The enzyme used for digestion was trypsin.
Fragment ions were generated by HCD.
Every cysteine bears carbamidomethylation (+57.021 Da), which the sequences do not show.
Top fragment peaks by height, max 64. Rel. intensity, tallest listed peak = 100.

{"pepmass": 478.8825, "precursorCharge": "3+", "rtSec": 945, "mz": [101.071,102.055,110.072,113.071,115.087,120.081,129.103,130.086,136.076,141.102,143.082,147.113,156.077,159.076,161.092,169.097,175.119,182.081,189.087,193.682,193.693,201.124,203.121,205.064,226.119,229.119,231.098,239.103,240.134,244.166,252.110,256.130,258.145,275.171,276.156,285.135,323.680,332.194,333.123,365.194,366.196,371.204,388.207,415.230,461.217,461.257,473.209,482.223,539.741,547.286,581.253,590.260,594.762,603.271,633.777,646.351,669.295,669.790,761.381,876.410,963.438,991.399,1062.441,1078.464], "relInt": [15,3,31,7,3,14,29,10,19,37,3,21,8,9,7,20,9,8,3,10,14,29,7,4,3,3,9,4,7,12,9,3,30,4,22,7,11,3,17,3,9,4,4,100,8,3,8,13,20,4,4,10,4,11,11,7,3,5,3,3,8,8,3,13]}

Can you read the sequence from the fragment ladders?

A precursor at m/z 478.8825 with charge 3+ means a neutral mass of 1433.626 Da.

The y-ion series, read from the C-terminus, with a start of 19.018 (water plus a proton):
y1 147.113: +128.095 = K
y2 276.156: +129.043 = E
y4 547.286: +271.130 = a gap that fits D + R (order open)
y5 646.351: +99.065 = V
y6 761.381: +115.030 = D
y7 876.410: +115.029 = D
y8 963.438: +87.028 = S
y9 1078.464: +115.026 = a mass that would fit D
Subtracting the last y ion from MH+: 356.17 = residues left unassigned

Starting from a proton (1.007), the b series reads from the N-terminus:
b2 169.097: +168.090 = a gap that fits A + P (order open)
b3 256.130: +87.033 = S

The complement of y 1078.464 lies 101.05 from b 256.130: T

Partial sequence: (168.090 Da)ST(115.026 Da)SDDV(271.130 Da)EK.

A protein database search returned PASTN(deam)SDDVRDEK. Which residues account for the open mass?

Gap 168.090 -> PA (168.090)
Gap 115.026 -> N(deam) (115.027)
Gap 271.130 -> RD (271.128)
The peptide's calculated mass is 1433.627 Da.

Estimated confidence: firm
Ions assigned: 147.113 [y1] | 276.156 [y2] | 547.286 [y4] | 646.351 [y5] | 323.680 [y5²⁺] | 761.381 [y6] | 876.410 [y7] | 963.438 [y8] | 482.223 [y8²⁺] | 1078.464 [y9] | 539.741 [y9²⁺] | 590.260 [y10²⁺] | 633.777 [y11²⁺] | 669.295 [y12²⁺] | 169.097 [b2] | 256.130 [b3] | 129.103 [y1-H2O] | 130.086 [y1-NH3] | 258.145 [y2-H2O] | 581.253 [y10-H2O²⁺] | 141.102 [a2] | 473.209 [p-NH3³⁺] | 371.204 [DVR internal] | 102.055 [imm(E)]